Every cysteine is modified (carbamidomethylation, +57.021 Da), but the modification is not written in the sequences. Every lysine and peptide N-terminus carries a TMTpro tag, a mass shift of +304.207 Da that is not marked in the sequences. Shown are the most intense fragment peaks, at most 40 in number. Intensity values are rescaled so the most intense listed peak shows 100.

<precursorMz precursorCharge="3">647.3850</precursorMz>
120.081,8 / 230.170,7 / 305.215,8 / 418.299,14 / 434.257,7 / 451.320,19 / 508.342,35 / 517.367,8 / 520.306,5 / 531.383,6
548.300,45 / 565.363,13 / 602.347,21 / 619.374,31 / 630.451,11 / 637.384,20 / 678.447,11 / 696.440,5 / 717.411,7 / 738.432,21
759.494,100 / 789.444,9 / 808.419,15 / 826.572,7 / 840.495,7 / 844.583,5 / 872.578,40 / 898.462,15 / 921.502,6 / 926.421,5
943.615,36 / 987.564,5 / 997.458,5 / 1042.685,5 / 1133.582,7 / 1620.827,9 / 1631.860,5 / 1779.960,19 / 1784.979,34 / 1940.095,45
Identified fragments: 305.22 = whole tag | 418.30 = b1 | 451.32 = y1 | 508.34 = y2 | 517.37 = b2 | 619.37 = y3-H2O | 637.38 = y3 | 738.43 = y4 | 759.49 = b4 | 844.58 = a5 | 872.58 = b5 | 898.46 = y5 | 943.62 = b6 | 1042.69 = b7
Peptide: LVELLAVCTEGK (firm)
Modified residues: only the fixed ones | Calculated mass: 1939.1309 Da | Share of listed intensity explained: 53% | Bond coverage: 10 of 11 | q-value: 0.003 | Species: Rattus norvegicus | Measured neutral mass: 1939.133 Da | Cleavage: one end was not made by the enzyme | Order taken from the database: E3-L4

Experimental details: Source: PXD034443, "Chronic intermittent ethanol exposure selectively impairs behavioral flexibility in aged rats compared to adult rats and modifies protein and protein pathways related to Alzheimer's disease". Material from Rattus norvegicus was analysed. The sample: material: hippocampus; time: young adult (8 weeks old at start); tmt mix: ethanol gavage and water gavage rats; fraction: 14. Peptides were produced with trypsin as the protease. Measurements were performed with Q Exactive HF as the instrument.